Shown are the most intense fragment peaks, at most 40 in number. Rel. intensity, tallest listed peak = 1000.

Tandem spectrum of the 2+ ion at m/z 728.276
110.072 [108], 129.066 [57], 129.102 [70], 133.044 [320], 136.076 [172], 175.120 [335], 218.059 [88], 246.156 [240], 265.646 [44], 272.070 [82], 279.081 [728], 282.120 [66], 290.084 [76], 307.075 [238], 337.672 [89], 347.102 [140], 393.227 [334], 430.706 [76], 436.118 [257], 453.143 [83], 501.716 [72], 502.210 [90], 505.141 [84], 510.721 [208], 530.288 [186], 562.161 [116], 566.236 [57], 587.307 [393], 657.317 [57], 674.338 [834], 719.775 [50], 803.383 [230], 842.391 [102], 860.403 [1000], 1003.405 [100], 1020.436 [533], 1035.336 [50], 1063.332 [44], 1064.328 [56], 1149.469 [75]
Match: C[+39.9949]YEC[+57.0215]GESGHFAR
Probability: 75%
Not ruled out: another sequence or form, probability 25%
Precursor neutral mass: 1454.537 Da
Interpreted peaks:
110.072 [108] [imm(H)], 129.066 [57] [none], 129.102 [70] [none], 133.044 [320] [imm(C(cam))], 136.076 [172] [imm(Y)], 175.120 [335] [y1], 218.059 [88] [int. C[+57.0215]G], 246.156 [240] [y2], 265.646 [44] [none], 272.070 [82] [int. EC[+57.0215]-18], 279.081 [728] [a2], 282.120 [66] [int. SGH], 290.084 [76] [int. EC[+57.0215]], 307.075 [238] [b2], 337.672 [89] [y6^2+], 347.102 [140] [int. EC[+57.0215]G], 393.227 [334] [y3], 430.706 [76] [y8^2+], 436.118 [257] [b3], 453.143 [83] [int. YEC[+57.0215]], 501.716 [72] [y9-18^2+], 502.210 [90] [y9-17^2+], 505.141 [84] [none], 510.721 [208] [y9^2+], 530.288 [186] [y4], 562.161 [116] [none], 566.236 [57] [y10-18^2+], 587.307 [393] [y5], 657.317 [57] [y6-17], 674.338 [834] [y6], 719.775 [50] [none], 803.383 [230] [y7], 842.391 [102] [y8-18], 860.403 [1000] [y8], 1003.405 [100] [y9-17], 1020.436 [533] [y9], 1035.336 [50] [a9], 1063.332 [44] [b9], 1064.328 [56] [b9 13C], 1149.469 [75] [y10]

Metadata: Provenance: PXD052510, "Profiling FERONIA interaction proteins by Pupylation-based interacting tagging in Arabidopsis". The sample material stems from Arabidopsis thaliana. Anti-FLAG immunoprecipitation of pupylated proteins, SDS-PAGE, in-gel trypsin digestion, C18 tip cleanup; Easy-nLC 1200 C18 42-min gradient, Orbitrap Fusion Lumos DDA, label-free quantification in Proteome Discoverer 2.2. Sample details: strain: Col-0; extract: anti-FLAG immunoprecipitation of pupylated proteins. The digesting enzyme was trypsin. Instrument = Orbitrap Fusion Lumos; fragmentation = HCD.